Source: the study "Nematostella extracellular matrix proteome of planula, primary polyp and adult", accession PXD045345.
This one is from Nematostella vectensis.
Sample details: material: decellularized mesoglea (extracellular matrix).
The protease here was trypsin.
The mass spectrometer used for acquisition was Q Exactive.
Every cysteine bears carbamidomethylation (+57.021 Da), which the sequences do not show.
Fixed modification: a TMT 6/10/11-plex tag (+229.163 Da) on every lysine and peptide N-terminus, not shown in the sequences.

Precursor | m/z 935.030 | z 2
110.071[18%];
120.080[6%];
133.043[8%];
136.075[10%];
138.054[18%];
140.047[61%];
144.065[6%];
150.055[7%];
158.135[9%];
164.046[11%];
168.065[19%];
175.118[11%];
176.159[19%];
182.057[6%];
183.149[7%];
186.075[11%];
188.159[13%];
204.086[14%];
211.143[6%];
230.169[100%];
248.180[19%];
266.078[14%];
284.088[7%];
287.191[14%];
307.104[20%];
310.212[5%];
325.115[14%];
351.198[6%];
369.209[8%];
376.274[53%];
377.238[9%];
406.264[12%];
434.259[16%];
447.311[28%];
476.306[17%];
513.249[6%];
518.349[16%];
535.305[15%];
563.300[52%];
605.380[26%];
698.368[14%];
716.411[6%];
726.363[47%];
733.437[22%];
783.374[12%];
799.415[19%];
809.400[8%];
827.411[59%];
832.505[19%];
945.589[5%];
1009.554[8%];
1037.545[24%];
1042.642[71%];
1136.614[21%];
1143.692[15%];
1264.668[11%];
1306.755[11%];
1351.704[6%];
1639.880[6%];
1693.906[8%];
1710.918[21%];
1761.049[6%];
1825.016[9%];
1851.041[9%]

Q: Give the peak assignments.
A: 376.274 y1 +K; 447.311 y2 +A; 518.349 y3 +A; 605.380 y4 +S; 733.437 y5 +Q; 832.505 y6 +V; 945.589 y7 +L; 1042.642 y8 +P; 1143.692 y9 +T; 1306.755 y10 +Y; 287.191 b1 +G; 434.259 b2 +F; 563.300 b3 +E; 726.363 b4 +Y; 827.411 b5 +T; 1037.545 b7 +PL; 1136.614 b8 +V; 1264.668 b9 +Q; 1351.704 b10 +S; 716.411 y5-NH3; 809.400 b5-H2O; 406.264 a2; 535.305 a3; 698.368 a4; 799.415 a5; 1009.554 a7; 183.149 int(PL-CO); 211.143 int(PL); 310.212 int(PLV); 120.080 immonium F; 136.075 immonium Y; 230.169 cleaved tag

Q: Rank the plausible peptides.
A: GFEYTPLVQSAAK (confident, 99%)

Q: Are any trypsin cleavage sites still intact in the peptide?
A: Zero.